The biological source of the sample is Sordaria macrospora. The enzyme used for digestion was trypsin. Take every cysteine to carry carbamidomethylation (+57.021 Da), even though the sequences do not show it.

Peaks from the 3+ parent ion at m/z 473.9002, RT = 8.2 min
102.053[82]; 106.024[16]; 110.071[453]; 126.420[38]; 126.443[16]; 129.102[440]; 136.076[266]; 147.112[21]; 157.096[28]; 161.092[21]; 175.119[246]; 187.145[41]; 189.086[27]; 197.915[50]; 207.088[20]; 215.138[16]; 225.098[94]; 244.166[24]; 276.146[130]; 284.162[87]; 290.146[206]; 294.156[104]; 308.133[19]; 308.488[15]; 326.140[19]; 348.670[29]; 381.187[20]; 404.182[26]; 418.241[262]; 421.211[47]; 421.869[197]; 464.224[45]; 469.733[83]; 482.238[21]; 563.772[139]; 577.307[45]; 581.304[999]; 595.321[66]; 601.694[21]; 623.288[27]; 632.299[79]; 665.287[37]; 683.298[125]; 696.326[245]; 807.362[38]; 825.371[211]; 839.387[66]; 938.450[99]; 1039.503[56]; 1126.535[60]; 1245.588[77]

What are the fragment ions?
581.304	y4
110.071	immonium H
129.102	a2
136.076	immonium Y
418.241	y3
175.119	y1
696.326	y5
825.371	y6
290.146	y2
421.869	y10^3
563.772	y9^2
276.146	b3-H2O
294.156	b3
938.450	y7
225.098	int HS
469.733	y7^2
102.053	immonium E
632.299	y10^2
1245.588	b11
595.321	b6
839.387	b8
1126.535	y9
1039.503	y8
464.224	b5-H2O
577.307	b6-H2O
187.145	int TL-CO
807.362	y6-H2O
348.670	y5^2
157.096	b2
623.288	b11^2
189.086	int ST
404.182	y6-H2O^2
482.238	b5
161.092	int ST-CO
381.187	b4
207.088	int HS-H2O
215.138	int TL

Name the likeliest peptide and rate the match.
GVHSTLEDYKDR (confidence 99%)